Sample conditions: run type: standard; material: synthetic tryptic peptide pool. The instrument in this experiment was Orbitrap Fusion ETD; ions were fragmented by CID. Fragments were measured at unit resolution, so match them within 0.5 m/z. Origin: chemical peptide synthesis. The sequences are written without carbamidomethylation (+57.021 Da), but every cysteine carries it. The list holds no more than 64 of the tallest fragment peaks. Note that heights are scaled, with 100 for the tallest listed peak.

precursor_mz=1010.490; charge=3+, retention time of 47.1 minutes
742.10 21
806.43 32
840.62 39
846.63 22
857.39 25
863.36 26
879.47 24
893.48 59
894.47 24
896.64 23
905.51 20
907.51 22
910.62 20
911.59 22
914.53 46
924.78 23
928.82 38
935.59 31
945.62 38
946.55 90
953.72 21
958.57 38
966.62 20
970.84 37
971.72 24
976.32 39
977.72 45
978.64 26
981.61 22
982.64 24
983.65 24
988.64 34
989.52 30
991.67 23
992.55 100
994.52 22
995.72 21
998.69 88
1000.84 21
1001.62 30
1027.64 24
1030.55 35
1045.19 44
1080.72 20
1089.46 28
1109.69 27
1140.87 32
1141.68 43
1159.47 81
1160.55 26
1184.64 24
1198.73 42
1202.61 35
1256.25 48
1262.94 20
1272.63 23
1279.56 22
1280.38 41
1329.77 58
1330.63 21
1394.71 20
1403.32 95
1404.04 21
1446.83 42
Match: HSFFDDNILLNSSGPLIEHSSGSLTGER
Posterior probability: 0.99
Elemental formula: C131H201N37O46
Share of listed intensity explained: 41%
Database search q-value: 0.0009
Neutral mass: 3028.448 Da
Residues whose order the peaks leave open: D6-N7, S12-L16, S21-R28
Annotated peaks:
742.10 21 y_14++ or b_20+++
806.43 32 y_8
840.62 39 ?
846.63 22 ?
857.39 25 y_17++
863.36 26 b_7
879.47 24 b_16++
893.48 59 y_9
894.47 24 y_9 isotope
896.64 23 ?
905.51 20 ?
907.51 22 ?
910.62 20 ?
911.59 22 ?
914.53 46 y_18++
924.78 23 ?
928.82 38 ?
935.59 31 ?
945.62 38 ?
946.55 90 ?
953.72 21 ?
958.57 38 ?
966.62 20 ?
970.84 37 y_19++
971.72 24 ?
976.32 39 ?
977.72 45 ?
978.64 26 ?
981.61 22 ?
982.64 24 ?
983.65 24 ?
988.64 34 ?
989.52 30 ?
991.67 23 b_18-H2O++
992.55 100 ?
994.52 22 ?
995.72 21 ?
998.69 88 ?
1000.84 21 b_18++
1001.62 30 ?
1027.64 24 y_20++
1030.55 35 y_10
1045.19 44 ?
1080.72 20 ?
1089.46 28 b_9
1109.69 27 ?
1140.87 32 ?
1141.68 43 ?
1159.47 81 y_11
1160.55 26 y_11 isotope
1184.64 24 b_10-H2O or b_22++
1198.73 42 y_23++
1202.61 35 b_10
1256.25 48 y_24++
1262.94 20 ?
1272.63 23 y_12
1279.56 22 ?
1280.38 41 ?
1329.77 58 y_25++
1330.63 21 ?
1394.71 20 ?
1403.32 95 y_26++
1404.04 21 ?
1446.83 42 y_27++